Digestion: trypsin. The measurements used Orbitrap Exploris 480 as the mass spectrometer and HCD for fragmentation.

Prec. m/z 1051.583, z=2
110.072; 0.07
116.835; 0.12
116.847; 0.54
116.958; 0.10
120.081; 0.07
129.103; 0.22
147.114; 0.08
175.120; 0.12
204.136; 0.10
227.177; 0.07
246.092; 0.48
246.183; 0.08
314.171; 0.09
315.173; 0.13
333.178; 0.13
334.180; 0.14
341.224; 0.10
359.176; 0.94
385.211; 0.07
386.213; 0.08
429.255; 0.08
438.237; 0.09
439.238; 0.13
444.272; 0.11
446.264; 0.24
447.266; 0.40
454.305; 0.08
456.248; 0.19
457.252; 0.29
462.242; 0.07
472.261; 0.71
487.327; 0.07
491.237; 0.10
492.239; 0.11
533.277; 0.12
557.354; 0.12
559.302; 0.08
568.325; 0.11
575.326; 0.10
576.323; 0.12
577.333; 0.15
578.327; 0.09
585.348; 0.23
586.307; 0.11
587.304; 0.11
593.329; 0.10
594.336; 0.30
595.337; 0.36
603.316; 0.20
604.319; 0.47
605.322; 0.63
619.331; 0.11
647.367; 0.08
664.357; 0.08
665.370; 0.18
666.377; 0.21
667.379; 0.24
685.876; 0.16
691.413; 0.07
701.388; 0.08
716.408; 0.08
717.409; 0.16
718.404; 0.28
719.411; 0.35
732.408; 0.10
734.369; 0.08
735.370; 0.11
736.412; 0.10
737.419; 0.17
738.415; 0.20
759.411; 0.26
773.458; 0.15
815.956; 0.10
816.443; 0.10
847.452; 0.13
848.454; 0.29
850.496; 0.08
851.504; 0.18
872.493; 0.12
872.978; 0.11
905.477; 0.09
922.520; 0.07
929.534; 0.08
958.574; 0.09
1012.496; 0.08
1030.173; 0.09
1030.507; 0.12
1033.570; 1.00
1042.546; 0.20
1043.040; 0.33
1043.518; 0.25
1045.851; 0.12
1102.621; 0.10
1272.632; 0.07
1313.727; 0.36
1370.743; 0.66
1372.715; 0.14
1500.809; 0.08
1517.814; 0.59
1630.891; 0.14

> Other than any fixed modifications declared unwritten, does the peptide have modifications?
No, none to report.

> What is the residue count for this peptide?
21 residues.

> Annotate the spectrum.
120.081 Imm-F; 129.103 y1-H2O; 147.114 y1; 246.092 b2; 246.183 y2; 359.176 b3; 454.305 int NILI; 472.261 b4; 487.327 y5; 557.354 a5; 568.325 b5-NH3; 585.348 b5; 685.876 y15++; 732.408 b6; 759.411 y16++; 773.458 y8; 815.956 y17++; 872.493 y18++; 958.574 y10; 1102.621 y12; 1313.727 y14; 1370.743 y15; 1517.814 y16; 1630.891 y17

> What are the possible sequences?
#1 MNILIFGPNGSGKGTQGALVK (confidence 0.99)

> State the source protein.
Adenylate kinase (adk, Q72AR0, Nitratidesulfovibrio vulgaris), residues 1 to 21.